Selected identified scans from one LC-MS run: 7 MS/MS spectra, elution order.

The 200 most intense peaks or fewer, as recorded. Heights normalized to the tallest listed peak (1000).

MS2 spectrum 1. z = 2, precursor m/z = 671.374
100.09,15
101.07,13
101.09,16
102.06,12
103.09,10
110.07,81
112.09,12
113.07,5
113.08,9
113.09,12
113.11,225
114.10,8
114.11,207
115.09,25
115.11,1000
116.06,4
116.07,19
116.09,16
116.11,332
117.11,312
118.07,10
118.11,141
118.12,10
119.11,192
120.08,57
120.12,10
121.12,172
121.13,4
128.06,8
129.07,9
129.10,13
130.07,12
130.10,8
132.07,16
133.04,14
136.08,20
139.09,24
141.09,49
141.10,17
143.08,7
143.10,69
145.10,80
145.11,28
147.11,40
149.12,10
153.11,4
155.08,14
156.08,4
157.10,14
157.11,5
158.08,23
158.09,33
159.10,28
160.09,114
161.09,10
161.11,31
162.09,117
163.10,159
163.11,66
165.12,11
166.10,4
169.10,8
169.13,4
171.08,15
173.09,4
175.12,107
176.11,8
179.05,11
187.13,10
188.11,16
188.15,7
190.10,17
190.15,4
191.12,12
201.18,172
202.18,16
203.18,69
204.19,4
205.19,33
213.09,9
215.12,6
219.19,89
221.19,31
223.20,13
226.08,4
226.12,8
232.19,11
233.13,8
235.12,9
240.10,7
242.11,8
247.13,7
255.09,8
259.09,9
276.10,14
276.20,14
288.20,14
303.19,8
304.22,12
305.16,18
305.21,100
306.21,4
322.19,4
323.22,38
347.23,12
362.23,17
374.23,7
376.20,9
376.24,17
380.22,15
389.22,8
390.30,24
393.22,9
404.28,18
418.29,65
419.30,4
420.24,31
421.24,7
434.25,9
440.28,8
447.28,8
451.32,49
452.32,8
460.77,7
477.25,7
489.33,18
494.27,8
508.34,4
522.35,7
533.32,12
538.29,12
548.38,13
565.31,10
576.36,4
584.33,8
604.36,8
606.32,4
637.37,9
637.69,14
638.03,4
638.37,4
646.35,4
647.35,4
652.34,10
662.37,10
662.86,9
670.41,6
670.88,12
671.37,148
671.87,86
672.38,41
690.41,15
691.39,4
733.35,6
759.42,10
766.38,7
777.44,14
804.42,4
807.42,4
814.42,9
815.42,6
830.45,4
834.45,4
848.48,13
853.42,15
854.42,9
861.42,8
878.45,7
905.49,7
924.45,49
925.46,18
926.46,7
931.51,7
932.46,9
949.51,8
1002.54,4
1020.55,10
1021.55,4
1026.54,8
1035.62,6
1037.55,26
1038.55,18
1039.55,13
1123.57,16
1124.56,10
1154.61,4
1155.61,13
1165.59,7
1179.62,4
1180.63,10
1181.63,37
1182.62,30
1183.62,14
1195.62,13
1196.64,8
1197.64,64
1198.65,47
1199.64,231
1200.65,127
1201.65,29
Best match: (+304.21)-IASNSATAFR
Est. probability: 99%
Chemical formula: C51[13C]7H96N17[15N]O18
Explained intensity: 51%
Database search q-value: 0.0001
Marked peaks:
| m/z | ion |
|---|---|
| 115.11 | reporter |
| 116.11 | reporter |
| 117.11 | reporter |
| 113.11 | reporter |
| 114.11 | reporter |
| 119.11 | reporter |
| 121.12 | reporter |
| 671.37 | prec^2 |
| 118.11 | reporter |
| 175.12 | y1 |
| 671.87 | prec^2 13C |
| 418.29 | b1 |
| 924.45 | y9 |
| 672.38 | prec^2 13C2 |
| 158.09 | y1-NH3 |
| 390.30 | a1 |
| 305.16 | y2-NH3 |
| 489.33 | b2 |
| 925.46 | y9 13C |
| 853.42 | y8 |
| 690.41 | b4 |
| 777.44 | b5 |
| 848.48 | b6 |
| 548.38 | a3 |
| 112.09 | R-NH3 immonium |
| 662.37 | prec-H2O^2 |
| 652.34 | y6 |
| 759.42 | b5-H2O |
| 1020.55 | b8 |
| 118.12 | reporter |
| 120.12 | reporter |
| 565.31 | y5 |
| 662.86 | prec-NH3^2 |
| 393.22 | y3 |
| 854.42 | y8 13C |
| 376.20 | y3-NH3 |
| 949.51 | b7 |
| 494.27 | y4 |
| 114.10 | reporter |
| 931.51 | b7-H2O |
| 926.46 | y9 13C2 |
| 766.38 | y7 |
| 477.25 | y4-NH3 |
| 157.11 | y1-H2O |
| 576.36 | b3 |
| 1002.54 | b8-H2O |
| 322.19 | y2 |
| 830.45 | b6-H2O |
| 1021.55 | b8 13C |
| 419.30 | b1 13C |

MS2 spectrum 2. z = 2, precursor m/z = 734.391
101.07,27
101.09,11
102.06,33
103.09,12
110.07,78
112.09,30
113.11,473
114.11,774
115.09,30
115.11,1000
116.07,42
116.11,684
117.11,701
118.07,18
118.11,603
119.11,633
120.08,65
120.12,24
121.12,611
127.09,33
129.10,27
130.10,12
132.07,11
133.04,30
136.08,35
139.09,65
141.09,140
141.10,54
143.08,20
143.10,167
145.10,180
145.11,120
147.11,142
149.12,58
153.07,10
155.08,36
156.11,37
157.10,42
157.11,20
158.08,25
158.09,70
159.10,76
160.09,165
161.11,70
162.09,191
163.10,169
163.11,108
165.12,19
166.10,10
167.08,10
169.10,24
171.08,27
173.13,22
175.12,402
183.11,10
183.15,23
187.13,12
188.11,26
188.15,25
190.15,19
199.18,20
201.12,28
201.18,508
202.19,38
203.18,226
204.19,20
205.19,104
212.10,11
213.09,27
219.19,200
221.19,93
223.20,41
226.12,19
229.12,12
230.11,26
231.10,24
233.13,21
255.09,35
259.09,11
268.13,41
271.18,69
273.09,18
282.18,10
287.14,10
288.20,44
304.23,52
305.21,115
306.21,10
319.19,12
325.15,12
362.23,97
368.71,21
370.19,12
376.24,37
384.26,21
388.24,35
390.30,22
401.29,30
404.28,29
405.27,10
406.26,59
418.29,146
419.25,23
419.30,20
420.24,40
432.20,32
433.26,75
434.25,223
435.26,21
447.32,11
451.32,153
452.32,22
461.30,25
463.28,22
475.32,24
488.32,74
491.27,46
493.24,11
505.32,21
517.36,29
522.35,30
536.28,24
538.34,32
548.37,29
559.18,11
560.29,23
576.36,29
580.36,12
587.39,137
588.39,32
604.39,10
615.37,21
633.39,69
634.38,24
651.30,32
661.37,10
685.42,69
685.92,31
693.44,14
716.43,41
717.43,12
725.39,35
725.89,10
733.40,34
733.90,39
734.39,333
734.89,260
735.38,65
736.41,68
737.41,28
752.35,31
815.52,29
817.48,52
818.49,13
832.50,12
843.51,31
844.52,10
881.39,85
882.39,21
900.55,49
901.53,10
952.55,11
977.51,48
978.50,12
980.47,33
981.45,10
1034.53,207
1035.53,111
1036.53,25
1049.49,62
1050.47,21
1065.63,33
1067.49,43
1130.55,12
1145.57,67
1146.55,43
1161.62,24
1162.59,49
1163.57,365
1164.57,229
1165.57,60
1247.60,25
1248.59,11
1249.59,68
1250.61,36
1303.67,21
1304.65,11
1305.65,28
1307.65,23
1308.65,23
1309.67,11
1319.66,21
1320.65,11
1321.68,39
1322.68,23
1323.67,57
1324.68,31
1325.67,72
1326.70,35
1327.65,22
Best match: (+304.21)-EGC(+57.02)TEVSLLR
Est. probability: 99%
Chemical formula: C54[13C]7H106N17[15N]O21S
Explained intensity: 53%
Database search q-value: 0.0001
Marked peaks:
| m/z | ion |
|---|---|
| 115.11 | reporter |
| 114.11 | reporter |
| 117.11 | reporter |
| 116.11 | reporter |
| 119.11 | reporter |
| 121.12 | reporter |
| 118.11 | reporter |
| 113.11 | reporter |
| 175.12 | y1 |
| 734.39 | prec^2 |
| 734.89 | prec^2 13C |
| 434.25 | b1 |
| 1034.53 | y9 |
| 587.39 | y5 |
| 1035.53 | y9 13C |
| 881.39 | b5 |
| 488.32 | y4 |
| 158.09 | y1-NH3 |
| 271.18 | y2-NH3 |
| 1049.49 | b7-H2O |
| 406.26 | a1 |
| 817.48 | y7 |
| 1162.59 | b8-H2O |
| 977.51 | y8 |
| 491.27 | b2 |
| 288.20 | y2 |
| 1067.49 | b7 |
| 716.43 | y6 |
| 725.39 | prec-H2O^2 |
| 980.47 | b6 |
| 102.06 | E immonium |
| 651.30 | b3 |
| 752.35 | b4 |
| 112.09 | R-NH3 immonium |
| 133.04 | C(cam) immonium |
| 401.29 | y3 |
| 120.12 | reporter |
| 463.28 | a2 |
| 384.26 | y3-NH3 |
| 882.39 | b5 13C |
| 435.26 | b1 13C |
| 157.11 | y1-H2O |
| 818.49 | y7 13C |
| 717.43 | y6 13C |
| 725.89 | prec-H2O^2 13C |

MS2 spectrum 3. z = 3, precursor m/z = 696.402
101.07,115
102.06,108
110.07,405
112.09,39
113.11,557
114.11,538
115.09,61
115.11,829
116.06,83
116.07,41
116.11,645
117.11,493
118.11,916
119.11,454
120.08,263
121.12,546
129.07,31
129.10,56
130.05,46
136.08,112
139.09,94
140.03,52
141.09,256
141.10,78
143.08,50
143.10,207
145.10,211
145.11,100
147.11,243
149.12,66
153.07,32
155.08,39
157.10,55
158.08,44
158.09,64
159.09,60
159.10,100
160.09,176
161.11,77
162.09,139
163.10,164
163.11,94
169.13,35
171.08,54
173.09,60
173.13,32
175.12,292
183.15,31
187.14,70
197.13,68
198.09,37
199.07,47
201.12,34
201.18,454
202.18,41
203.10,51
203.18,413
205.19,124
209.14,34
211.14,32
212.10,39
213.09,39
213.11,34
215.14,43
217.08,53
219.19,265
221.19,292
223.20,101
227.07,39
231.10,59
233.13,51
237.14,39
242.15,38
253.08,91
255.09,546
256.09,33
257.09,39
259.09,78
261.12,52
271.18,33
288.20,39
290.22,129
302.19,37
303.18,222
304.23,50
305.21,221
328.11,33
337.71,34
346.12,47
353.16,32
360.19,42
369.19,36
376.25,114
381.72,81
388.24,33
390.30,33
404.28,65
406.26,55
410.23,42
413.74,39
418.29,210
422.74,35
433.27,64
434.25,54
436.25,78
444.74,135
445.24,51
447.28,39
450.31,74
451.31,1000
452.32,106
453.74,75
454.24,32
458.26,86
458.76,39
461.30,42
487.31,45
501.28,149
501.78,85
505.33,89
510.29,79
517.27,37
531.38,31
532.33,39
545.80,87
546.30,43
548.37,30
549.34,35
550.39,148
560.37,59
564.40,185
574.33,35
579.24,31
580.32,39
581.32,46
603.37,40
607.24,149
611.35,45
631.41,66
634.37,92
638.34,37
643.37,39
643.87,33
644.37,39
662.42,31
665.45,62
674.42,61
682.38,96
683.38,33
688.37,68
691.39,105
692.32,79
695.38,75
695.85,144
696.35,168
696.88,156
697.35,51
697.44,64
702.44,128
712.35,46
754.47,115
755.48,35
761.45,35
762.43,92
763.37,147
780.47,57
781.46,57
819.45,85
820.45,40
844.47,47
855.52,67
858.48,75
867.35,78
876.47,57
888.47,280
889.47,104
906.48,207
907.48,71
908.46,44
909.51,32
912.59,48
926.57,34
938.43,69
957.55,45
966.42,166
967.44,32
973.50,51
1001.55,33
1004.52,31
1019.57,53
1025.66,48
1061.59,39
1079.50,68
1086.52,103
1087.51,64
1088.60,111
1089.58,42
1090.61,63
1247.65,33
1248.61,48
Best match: (+304.21)-TVEGAGSIAAATGFVK(+304.21)
Est. probability: 99%
Chemical formula: C79[13C]14H155N23[15N]2O28
Explained intensity: 36%
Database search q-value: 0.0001
Marked peaks:
| m/z | ion |
|---|---|
| 451.31 | y1 |
| 118.11 | reporter |
| 115.11 | reporter |
| 116.11 | reporter |
| 113.11 | reporter |
| 121.12 | reporter |
| 114.11 | reporter |
| 117.11 | reporter |
| 119.11 | reporter |
| 888.47 | b7-H2O |
| 906.48 | b7 |
| 550.39 | y2 |
| 754.47 | y4 |
| 102.06 | E immonium |
| 691.39 | b4 |
| 889.47 | b7-H2O 13C |
| 634.37 | b3 |
| 762.43 | b5 |
| 505.33 | b2 |
| 819.45 | b6 |
| 907.48 | b7 13C |
| 855.52 | y5 |
| 1090.61 | b9 |
| 406.26 | b1 |
| 1019.57 | b8 |
| 487.31 | b2-H2O |
| 820.45 | b6 13C |
| 755.48 | y4 13C |
| 926.57 | y6 |
| 1001.55 | b8-H2O |

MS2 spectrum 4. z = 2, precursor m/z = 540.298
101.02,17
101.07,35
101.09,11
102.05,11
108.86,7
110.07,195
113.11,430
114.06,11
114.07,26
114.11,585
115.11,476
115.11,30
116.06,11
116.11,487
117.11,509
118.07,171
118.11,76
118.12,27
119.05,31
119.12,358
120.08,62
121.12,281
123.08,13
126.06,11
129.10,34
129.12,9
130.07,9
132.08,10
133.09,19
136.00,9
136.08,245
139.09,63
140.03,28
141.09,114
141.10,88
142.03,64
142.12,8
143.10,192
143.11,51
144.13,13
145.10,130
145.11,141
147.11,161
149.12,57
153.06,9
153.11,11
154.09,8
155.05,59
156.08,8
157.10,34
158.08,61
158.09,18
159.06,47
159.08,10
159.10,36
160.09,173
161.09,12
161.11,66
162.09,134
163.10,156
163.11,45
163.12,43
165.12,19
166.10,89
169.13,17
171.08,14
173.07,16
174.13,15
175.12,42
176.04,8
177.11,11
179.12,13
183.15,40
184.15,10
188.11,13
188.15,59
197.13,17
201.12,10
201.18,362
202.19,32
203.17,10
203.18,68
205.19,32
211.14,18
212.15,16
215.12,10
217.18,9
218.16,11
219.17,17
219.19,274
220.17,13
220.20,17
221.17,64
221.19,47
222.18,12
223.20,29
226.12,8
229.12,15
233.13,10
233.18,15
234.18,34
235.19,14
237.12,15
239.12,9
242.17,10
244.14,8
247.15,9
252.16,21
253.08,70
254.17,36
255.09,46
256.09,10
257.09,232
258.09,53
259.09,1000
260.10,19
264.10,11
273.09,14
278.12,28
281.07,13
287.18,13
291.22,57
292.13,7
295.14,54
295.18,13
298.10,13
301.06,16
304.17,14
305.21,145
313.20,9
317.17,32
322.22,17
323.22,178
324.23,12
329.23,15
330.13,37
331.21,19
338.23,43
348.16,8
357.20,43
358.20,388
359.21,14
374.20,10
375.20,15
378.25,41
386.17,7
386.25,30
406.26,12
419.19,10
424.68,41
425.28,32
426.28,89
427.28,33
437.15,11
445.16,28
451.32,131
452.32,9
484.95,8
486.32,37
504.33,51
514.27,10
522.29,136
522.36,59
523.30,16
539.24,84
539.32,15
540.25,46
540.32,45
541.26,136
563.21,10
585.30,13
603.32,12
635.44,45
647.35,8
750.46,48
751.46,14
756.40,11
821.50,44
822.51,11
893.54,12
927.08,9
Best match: (+42.01)-ASEDIAK(+304.21)
Est. probability: 90%
Chemical formula: C39[13C]7H78N11[15N]O17
Explained intensity: 32%
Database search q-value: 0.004
Marked peaks:
| m/z | ion |
|---|---|
| 114.11 | reporter |
| 117.11 | reporter |
| 116.11 | reporter |
| 115.11 | reporter |
| 113.11 | reporter |
| 119.12 | reporter |
| 121.12 | reporter |
| 305.21 | cleaved tag |
| 451.32 | y1 |
| 118.11 | reporter |
| 522.36 | y2 |
| 750.46 | y4 |
| 635.44 | y3 |
| 330.13 | b3 |
| 115.11 | reporter |
| 445.16 | b4 |
| 118.12 | reporter |
| 751.46 | y4 13C |
| 102.05 | E immonium |
| 452.32 | y1 13C |

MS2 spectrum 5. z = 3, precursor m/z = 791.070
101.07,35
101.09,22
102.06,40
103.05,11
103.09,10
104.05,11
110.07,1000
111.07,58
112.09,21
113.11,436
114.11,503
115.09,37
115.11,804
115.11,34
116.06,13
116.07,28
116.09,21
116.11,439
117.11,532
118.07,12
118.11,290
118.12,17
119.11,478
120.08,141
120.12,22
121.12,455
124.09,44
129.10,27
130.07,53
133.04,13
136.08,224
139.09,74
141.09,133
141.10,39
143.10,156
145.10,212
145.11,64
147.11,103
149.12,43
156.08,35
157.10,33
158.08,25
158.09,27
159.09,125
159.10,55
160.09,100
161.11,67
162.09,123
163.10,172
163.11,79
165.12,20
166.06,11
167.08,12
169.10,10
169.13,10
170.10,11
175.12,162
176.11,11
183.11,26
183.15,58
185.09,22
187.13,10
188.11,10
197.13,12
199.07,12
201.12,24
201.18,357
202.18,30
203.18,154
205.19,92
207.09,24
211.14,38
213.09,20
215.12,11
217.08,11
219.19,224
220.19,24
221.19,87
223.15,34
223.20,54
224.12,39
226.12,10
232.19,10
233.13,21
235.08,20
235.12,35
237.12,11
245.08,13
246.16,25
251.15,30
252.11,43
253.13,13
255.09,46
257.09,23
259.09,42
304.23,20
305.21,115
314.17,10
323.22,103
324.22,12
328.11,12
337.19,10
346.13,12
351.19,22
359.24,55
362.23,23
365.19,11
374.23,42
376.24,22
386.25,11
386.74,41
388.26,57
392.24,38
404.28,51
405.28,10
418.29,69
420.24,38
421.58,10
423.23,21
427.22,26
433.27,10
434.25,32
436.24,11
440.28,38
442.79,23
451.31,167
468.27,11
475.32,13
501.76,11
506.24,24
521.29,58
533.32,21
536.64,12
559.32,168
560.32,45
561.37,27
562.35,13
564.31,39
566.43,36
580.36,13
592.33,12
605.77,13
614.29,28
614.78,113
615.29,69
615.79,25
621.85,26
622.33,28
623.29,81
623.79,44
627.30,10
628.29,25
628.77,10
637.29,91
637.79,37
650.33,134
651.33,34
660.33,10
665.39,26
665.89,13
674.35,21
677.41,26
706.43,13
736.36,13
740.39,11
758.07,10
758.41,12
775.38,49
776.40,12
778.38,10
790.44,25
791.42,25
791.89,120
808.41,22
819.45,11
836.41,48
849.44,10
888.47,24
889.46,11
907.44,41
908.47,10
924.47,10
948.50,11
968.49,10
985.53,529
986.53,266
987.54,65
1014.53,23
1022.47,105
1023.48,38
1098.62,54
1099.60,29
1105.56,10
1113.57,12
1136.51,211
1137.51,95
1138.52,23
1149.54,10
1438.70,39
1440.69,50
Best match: (+304.21)-SEEWADNHLPLTDAELAR
Est. probability: 90%
Chemical formula: C96[13C]7H159N28[15N]O35
Explained intensity: 56%
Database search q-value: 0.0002
Marked peaks:
| m/z | ion |
|---|---|
| 110.07 | H immonium |
| 115.11 | reporter |
| 117.11 | reporter |
| 985.53 | y9 |
| 114.11 | reporter |
| 119.11 | reporter |
| 121.12 | reporter |
| 116.11 | reporter |
| 113.11 | reporter |
| 118.11 | reporter |
| 986.53 | y9 13C |
| 1136.51 | b7 |
| 559.32 | y5 |
| 175.12 | y1 |
| 650.33 | b3 |
| 159.09 | W immonium |
| 305.21 | cleaved tag |
| 1022.47 | b6 |
| 1137.51 | b7 13C |
| 637.29 | b8^2 |
| 987.54 | y9 13C2 |
| 521.29 | b2 |
| 111.07 | H immonium 13C |
| 359.24 | y3 |
| 1098.62 | y10 |
| 775.38 | y7 |
| 836.41 | b4 |
| 907.44 | b5 |
| 102.06 | E immonium |
| 392.24 | b1 |
| 637.79 | b8^2 13C |
| 115.11 | reporter |
| 651.33 | b3 13C |
| 622.33 | a3 |
| 158.09 | y1-NH3 |
| 427.22 | internal PLTD |
| 246.16 | y2 |
| 628.29 | b8-H2O^2 |
| 888.47 | y8 |
| 1138.52 | b7 13C2 |
| 120.12 | reporter |
| 112.09 | R-NH3 immonium |
| 674.35 | y6 |
| 118.12 | reporter |
| 365.19 | internal NHL |
| 849.44 | b12^2 |
| 627.30 | internal PLTDAE |
| 628.77 | b8-NH3^2 |
| 968.49 | y9-NH3 |

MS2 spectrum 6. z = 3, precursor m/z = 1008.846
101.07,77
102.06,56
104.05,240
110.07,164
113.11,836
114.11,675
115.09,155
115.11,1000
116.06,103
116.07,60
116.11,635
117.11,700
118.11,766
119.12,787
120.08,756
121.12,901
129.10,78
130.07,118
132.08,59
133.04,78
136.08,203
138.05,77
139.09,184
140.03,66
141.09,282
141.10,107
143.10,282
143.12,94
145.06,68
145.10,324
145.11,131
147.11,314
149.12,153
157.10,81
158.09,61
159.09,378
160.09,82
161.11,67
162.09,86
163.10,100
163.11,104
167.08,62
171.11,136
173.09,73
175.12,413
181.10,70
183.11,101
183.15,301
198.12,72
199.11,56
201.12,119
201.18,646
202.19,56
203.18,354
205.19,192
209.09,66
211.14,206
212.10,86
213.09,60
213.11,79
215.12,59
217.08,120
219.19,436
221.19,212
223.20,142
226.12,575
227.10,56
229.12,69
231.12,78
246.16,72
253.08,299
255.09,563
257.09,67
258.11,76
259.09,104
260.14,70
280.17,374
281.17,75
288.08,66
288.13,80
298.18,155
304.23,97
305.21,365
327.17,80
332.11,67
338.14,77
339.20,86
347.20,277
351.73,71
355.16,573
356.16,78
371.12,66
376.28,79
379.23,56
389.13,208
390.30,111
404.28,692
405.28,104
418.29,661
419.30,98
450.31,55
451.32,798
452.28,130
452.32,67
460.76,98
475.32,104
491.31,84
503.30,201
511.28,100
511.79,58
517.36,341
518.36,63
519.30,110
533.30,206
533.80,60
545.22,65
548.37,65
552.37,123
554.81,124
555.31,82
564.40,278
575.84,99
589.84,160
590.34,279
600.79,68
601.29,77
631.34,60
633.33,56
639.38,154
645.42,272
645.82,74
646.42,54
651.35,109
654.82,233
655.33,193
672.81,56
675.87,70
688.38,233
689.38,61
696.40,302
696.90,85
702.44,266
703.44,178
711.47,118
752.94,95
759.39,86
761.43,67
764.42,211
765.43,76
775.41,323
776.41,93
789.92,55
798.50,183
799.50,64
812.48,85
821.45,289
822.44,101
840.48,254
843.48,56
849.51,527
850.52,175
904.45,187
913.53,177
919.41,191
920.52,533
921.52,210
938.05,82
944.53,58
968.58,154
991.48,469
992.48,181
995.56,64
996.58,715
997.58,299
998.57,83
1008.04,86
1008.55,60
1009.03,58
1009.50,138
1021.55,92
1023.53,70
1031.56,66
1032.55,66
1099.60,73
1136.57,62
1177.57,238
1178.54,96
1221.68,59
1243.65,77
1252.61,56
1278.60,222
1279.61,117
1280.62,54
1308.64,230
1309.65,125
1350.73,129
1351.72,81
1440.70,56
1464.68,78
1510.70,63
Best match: (+304.21)-VSC(+57.02)LGVTDDGMAVATGSWDSFLK(+304.21)
Est. probability: 99%
Chemical formula: C118[13C]14H210N32[15N]2O42S2
Explained intensity: 32%
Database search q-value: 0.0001
Marked peaks:
| m/z | ion |
|---|---|
| 115.11 | reporter |
| 121.12 | reporter |
| 113.11 | reporter |
| 451.32 | y1 |
| 119.12 | reporter |
| 118.11 | reporter |
| 117.11 | reporter |
| 404.28 | b1 |
| 114.11 | reporter |
| 116.11 | reporter |
| 920.52 | b6 |
| 159.09 | W immonium |
| 821.45 | b5 |
| 564.40 | y2 |
| 104.05 | M immonium |
| 1308.64 | b10 |
| 764.42 | b4 |
| 921.52 | b6 13C |
| 798.50 | y4 |
| 913.53 | y5 |
| 1309.65 | b10 13C |
| 711.47 | y3 |
| 651.35 | b3 |
| 405.28 | b1 13C |
| 1021.55 | b7 |
| 491.31 | b2 |
| 376.28 | a1 |
| 133.04 | C(cam) immonium |
| 1243.65 | y8 |
| 765.43 | b4 13C |
| 1099.60 | y6 |
| 799.50 | y4 13C |
| 1510.70 | b12 |
| 1136.57 | b8 |
| 633.33 | b3-H2O |

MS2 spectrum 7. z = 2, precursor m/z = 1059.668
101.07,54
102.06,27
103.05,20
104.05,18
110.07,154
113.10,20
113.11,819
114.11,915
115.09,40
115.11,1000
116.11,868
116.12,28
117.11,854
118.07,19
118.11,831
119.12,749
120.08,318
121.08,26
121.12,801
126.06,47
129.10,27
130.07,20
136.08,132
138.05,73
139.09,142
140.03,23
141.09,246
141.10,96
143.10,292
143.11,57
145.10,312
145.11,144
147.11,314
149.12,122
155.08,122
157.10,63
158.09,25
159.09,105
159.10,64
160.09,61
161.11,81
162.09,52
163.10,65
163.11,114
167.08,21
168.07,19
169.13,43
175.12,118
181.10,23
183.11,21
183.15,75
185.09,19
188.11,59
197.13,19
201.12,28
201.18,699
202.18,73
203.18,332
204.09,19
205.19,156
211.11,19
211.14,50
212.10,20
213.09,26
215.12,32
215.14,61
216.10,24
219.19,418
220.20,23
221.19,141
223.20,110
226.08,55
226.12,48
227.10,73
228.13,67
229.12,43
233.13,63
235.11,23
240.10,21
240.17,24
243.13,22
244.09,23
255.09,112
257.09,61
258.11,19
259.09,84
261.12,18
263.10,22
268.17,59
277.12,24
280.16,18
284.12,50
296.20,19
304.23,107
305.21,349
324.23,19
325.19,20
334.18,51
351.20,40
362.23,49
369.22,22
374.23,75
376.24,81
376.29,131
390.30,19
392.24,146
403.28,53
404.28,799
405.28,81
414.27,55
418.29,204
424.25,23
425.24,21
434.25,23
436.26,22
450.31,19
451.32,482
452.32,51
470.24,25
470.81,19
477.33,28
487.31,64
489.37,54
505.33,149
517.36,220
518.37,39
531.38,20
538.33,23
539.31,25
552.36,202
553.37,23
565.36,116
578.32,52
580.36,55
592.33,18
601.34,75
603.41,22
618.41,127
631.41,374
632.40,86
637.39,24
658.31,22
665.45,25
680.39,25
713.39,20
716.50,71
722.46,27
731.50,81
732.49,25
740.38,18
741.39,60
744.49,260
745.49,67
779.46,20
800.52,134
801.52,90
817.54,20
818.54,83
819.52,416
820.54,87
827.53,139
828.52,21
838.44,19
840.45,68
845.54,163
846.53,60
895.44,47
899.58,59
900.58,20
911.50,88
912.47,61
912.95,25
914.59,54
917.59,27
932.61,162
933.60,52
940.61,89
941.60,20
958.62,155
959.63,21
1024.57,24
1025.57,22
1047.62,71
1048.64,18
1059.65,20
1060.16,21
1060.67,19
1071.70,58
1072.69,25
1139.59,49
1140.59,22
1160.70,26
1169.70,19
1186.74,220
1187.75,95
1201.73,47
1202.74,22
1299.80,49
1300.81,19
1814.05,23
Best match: (+304.21)-SILLSVPLLVVDNK(+304.21)
Est. probability: 90%
Chemical formula: C84[13C]14H172N22[15N]2O26
Explained intensity: 40%
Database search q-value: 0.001
Marked peaks:
| m/z | ion |
|---|---|
| 115.11 | reporter |
| 114.11 | reporter |
| 116.11 | reporter |
| 117.11 | reporter |
| 118.11 | reporter |
| 113.11 | reporter |
| 121.12 | reporter |
| 119.12 | reporter |
| 451.32 | y1 |
| 305.21 | cleaved tag |
| 505.33 | b2 |
| 392.24 | b1 |
| 800.52 | b5-H2O |
| 618.41 | b3 |
| 565.36 | y2 |
| 801.52 | b5-H2O 13C |
| 731.50 | b4 |
| 487.31 | b2-H2O |
| 899.58 | b6-H2O |
| 452.32 | y1 13C |
| 1201.73 | y8 |
| 116.12 | reporter |
| 477.33 | a2 |
| 917.59 | b6 |
| 680.39 | y3 |
| 732.49 | b4 13C |
| 1202.74 | y8 13C |
| 900.58 | b6-H2O 13C |
| 779.46 | y4 |

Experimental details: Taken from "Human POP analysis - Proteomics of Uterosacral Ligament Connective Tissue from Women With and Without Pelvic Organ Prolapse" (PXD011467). Species: Homo sapiens. The study looks for proteins that differ in uterosacral ligament connective tissue between women with pelvic organ prolapse and control women. Tissue from four prolapse patients and four controls was labelled with iTRAQ, and the labelled samples were pooled and analysed together; candidates were checked by western blot. The sample: material: uterosacral ligament connective tissue. enzyme=trypsin. The instrument was Q Exactive.